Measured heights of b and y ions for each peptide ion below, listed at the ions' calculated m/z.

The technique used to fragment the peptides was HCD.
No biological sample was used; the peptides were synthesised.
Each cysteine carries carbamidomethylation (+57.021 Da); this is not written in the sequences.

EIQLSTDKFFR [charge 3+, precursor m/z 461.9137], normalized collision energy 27
175.119 435 <y1+>
243.134 290 <b2+>
299.179 580 <y4++>
322.187 870 <y2+>
356.692 580 <y5++>
407.216 2319 <y6++>
450.732 9999 <y7++>
469.256 1594 <y3+>
507.274 8983 <y8++>
571.309 3479 <b5+>
597.351 1305 <y4+>
627.846 290 <y10++>
712.378 870 <y5+>
813.425 724 <y6+>
900.457 1883 <y7+>

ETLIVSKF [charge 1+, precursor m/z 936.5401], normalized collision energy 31
231.098 1500 <b2+>
294.181 2600 <y2+>
344.182 9999 <b3+>
381.213 3100 <y3+>
457.266 6498 <b4+>
480.282 3100 <y4+>
556.334 1000 <b5+>
593.366 900 <y5+>

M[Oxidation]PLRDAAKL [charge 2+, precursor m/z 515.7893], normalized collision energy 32
132.102 1100 <y1+>
260.197 2800 <y2+>
331.234 400 <y3+>
350.676 1100 <b6++>
358.180 500 <b3+>
402.271 400 <y4+>
442.272 600 <y8++>
450.242 2500 <b8++>
514.281 400 <b4+>
629.308 1400 <b5+>
673.399 400 <y6+>
700.345 1999 <b6+>
771.382 9999 <b7+>
786.483 500 <y7+>
883.536 1300 <y8+>
899.477 1100 <b8+>

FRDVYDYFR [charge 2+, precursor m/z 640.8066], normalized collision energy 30
175.119 2900 <y1+>
304.177 1100 <b2+>
322.187 1400 <y2+>
398.685 200 <b6++>
419.204 1200 <b3+>
485.251 9501 <y3+>
518.272 200 <b4+>
567.272 300 <y8++>
600.278 600 <y4+>
681.336 400 <b5+>
763.341 1600 <y5+>
796.362 9999 <b6+>
862.409 1600 <y6+>
959.426 2500 <b7+>
977.436 3501 <y7+>
1106.494 1200 <b8+>

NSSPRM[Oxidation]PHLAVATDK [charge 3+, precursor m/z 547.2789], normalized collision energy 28
147.113 5000 <y1+>
202.082 3332 <b2+>
262.140 1666 <y2+>
462.211 6664 <b8++>
518.753 3332 <b9++>
533.293 1666 <y5+>
542.268 5000 <b5+>
554.272 5000 <b10++>
603.806 9999 <b11++>
639.325 1666 <b12++>
676.361 5000 <y12++>
717.414 5000 <y7+>
719.877 6664 <y13++>
747.362 6664 <b14++>
763.393 3332 <y14++>